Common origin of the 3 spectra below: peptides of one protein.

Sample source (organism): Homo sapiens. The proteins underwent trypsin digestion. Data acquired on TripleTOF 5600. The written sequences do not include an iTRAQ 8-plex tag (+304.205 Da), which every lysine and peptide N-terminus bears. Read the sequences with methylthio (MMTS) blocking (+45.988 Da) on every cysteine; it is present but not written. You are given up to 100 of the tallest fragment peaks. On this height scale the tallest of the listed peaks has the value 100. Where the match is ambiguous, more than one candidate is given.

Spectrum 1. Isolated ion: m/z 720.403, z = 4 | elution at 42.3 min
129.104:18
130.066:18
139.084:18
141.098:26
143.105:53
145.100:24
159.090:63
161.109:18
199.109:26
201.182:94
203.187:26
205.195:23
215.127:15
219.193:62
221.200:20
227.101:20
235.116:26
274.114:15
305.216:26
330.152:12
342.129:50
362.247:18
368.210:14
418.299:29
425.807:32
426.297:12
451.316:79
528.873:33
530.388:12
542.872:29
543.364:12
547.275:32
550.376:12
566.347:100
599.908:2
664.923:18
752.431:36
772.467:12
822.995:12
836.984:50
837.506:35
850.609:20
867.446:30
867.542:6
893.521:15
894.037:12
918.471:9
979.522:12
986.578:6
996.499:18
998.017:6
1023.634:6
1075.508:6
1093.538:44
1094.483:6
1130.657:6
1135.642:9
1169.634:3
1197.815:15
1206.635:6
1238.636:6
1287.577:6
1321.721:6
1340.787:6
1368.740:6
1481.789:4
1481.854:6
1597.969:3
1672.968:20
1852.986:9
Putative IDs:
- IKPHLMSQELPEDWDK (confident)
Fragment assignments: {"y1": 451.32, "y2": 566.35, "y3": 752.43, "y4": 867.45, "y5": 996.50, "y6": 1093.54, "y6^2": 547.28, "y7": 1206.64, "b1": 418.30, "b2": 850.61, "b2^2": 425.81, "b4^3": 362.25, "b5": 1197.82, "b6^2": 664.92, "b8^2": 772.47, "b9": 1672.97, "b9^2": 836.98, "b10^2": 893.52, "y3-NH3^2": 368.21, "internal PED": 342.13, "immonium W": 159.09, "cleaved tag": 305.22}

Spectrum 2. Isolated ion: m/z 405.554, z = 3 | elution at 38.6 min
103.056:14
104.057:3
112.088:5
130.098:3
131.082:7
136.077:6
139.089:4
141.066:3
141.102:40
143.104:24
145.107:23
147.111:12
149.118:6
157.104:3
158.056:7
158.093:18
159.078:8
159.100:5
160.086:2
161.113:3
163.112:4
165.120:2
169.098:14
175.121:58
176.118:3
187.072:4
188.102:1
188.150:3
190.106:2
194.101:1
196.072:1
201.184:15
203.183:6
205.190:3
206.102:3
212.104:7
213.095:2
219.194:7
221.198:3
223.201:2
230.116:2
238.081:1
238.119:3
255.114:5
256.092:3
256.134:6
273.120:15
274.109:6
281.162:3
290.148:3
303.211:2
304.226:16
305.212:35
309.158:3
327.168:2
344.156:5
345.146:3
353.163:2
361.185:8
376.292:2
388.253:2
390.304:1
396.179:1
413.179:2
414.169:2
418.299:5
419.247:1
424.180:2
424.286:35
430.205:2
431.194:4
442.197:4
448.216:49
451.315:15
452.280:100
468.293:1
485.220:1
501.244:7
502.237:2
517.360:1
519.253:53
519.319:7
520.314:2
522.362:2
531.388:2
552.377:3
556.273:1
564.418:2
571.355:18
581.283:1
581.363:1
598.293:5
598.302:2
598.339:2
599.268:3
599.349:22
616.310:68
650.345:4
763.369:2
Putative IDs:
- FFPASADR (confident)
Fragment assignments: {"y1": 175.12, "y2": 290.15, "y3": 361.19, "y4": 448.22, "y5": 519.25, "y6": 616.31, "y7": 763.37, "b1": 452.28, "b2": 599.35, "y1-NH3": 158.09, "y2-NH3": 273.12, "y3-NH3": 344.16, "y4-H2O": 430.21, "y4-NH3": 431.19, "y5-H2O": 501.24, "y6-H2O": 598.29, "y6-NH3": 599.27, "a1": 424.29, "a2": 571.36, "internal AS-CO": 131.08, "internal AS-H2O": 141.07, "internal PA-CO": 141.10, "internal AS": 159.08, "internal PA": 169.10, "internal AD": 187.07, "internal ASA-H2O": 212.10, "internal ASA": 230.12, "internal PASA": 327.17, "internal PASAD": 442.20, "immonium R-NH3": 112.09, "cleaved tag": 305.21}

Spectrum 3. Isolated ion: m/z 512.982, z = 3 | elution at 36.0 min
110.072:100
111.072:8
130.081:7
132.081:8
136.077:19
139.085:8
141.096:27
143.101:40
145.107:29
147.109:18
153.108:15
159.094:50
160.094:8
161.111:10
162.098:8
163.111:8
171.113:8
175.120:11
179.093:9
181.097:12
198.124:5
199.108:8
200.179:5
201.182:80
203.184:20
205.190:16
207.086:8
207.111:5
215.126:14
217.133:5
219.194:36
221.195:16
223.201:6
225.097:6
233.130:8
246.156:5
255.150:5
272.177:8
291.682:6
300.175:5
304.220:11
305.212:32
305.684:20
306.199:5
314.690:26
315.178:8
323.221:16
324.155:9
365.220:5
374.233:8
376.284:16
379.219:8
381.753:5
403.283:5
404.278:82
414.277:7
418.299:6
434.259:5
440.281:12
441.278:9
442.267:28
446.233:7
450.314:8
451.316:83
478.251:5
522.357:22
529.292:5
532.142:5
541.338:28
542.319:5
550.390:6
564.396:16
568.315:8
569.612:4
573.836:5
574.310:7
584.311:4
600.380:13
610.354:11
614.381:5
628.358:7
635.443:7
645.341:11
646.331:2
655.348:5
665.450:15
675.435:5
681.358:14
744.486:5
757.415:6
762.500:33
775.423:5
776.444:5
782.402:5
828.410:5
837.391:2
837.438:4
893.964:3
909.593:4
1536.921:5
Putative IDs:
- VHSFPTLK (confident)
Fragment assignments: {"y1": 451.32, "y2": 564.40, "y3": 665.45, "y4": 762.50, "y4^2": 381.75, "b1": 404.28, "b2": 541.34, "b3^2": 314.69, "y4-H2O": 744.49, "b3-H2O": 610.35, "b3-H2O^2": 305.68, "b4-H2O^2": 379.22, "a1": 376.28, "a3": 600.38, "p": 1536.92, "immonium H": 110.07, "cleaved tag": 305.21}

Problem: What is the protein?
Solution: Protein disulfide-isomerase (P4HB, P07237).

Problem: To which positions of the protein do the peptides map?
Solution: IKPHLMSQELPEDWDK (351-366), VHSFPTLK (437-444), FFPASADR (445-452).

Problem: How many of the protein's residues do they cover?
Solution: 32 of 508 residues (6%).